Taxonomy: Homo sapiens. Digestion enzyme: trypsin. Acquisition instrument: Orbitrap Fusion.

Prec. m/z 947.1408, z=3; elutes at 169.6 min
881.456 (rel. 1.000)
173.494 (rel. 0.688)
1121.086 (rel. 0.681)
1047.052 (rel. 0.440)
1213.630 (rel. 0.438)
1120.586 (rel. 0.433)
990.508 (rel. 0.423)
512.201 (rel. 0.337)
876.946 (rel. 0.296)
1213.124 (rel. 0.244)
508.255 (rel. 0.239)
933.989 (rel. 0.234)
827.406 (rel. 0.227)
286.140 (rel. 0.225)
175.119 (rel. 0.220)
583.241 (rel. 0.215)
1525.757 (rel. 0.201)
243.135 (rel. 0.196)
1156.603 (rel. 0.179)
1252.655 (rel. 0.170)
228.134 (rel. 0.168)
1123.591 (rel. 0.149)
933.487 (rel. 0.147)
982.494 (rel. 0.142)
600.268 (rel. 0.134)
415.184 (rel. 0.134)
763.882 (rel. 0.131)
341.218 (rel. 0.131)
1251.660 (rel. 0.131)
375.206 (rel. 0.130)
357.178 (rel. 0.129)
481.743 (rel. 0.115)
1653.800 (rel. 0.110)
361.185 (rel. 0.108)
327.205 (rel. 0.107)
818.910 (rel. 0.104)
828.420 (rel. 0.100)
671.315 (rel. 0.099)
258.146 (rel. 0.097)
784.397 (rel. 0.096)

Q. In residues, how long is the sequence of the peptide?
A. Residues: 24.

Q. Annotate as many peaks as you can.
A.
175.119	y1
361.185	y3
508.255	y4
671.315	y5
784.397	y6
881.456	y7
1123.591	y9
1251.660	y10
1525.757	y12
1653.800	y13
827.406	y13^2
876.946	y14^2
933.487	y15^2
990.508	y16^2
1047.052	y17^2
1120.586	y18^2
1213.124	y20^2
286.140	b3
415.184	b4
600.268	b6
512.201	b5-NH3
583.241	b6-NH3
258.146	a3
228.134	int(LN)
243.135	int(LE)
327.205	int(NLV)
341.218	int(LNL)
357.178	int(LEN)
375.206	int(FLN)
933.989	y15^2 isotope
1121.086	y18^2 isotope
1213.630	y20^2 isotope
1252.655	y10 isotope

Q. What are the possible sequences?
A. GDLENAFLNLVQC[Carboxymethyl]IQNKPLYFADR - 99%

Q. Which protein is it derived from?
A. Annexin A2 (ANXA2, P07355), residues 250 to 273.